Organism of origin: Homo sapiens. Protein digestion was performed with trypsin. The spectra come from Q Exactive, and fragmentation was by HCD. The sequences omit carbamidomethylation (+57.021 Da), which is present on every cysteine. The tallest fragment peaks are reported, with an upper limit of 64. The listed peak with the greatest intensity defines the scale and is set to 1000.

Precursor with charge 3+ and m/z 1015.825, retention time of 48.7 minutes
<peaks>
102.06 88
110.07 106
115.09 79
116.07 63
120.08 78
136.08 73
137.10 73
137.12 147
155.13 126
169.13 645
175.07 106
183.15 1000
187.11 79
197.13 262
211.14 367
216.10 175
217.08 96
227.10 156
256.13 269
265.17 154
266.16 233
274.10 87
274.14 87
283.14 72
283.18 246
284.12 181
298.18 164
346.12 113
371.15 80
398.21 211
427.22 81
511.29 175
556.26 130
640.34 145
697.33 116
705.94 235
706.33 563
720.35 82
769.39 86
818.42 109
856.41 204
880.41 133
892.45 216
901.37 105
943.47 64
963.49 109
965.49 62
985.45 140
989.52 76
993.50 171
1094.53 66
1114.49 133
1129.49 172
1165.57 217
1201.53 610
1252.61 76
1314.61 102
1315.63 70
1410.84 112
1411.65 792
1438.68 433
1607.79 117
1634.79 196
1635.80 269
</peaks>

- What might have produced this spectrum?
  #1 SSVSDAPVHITASGEPVPISEESEELDQK(+8.01) 99%

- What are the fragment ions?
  {"155.13": "y1", "283.18": "y2", "398.21": "y3", "511.29": "y4", "640.34": "y5", "769.39": "y6", "856.41": "y7", "985.45": "y8", "1114.49": "y9", "1201.53": "y10", "1314.61": "y11", "1411.65": "y12", "706.33": "y12^2", "1607.79": "y14", "175.07": "b2", "274.14": "b3", "880.41": "b9", "993.50": "b10", "1094.53": "b11", "1165.57": "b12", "1252.61": "b13", "1438.68": "b15", "1634.79": "b17", "137.12": "y1-18", "265.17": "y2-18", "266.16": "y2-17", "697.33": "y12-18^2", "256.13": "b3-18", "1315.63": "b26-18^2", "169.13": "int PV-28", "183.15": "int PI-28", "187.11": "int SV", "197.13": "int PV", "211.14": "int PI", "216.10": "int ASG", "217.08": "int SE", "227.10": "int EP", "274.10": "int SDA", "284.12": "int DAP", "298.18": "int PIS", "346.12": "int SEE", "371.15": "int SDAP", "427.22": "int PISE", "556.26": "int PISEE", "102.06": "imm E", "110.07": "imm H", "1635.80": "b17 isotope"}

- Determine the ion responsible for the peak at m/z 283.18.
  The peak at m/z 283.18 belongs to y2, i.e. the last 2 residues (QK), charge 1+.

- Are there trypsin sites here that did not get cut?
  None were missed.

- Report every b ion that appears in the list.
  b2, b3, b9, b10, b11, b12, b13, b15 and b17.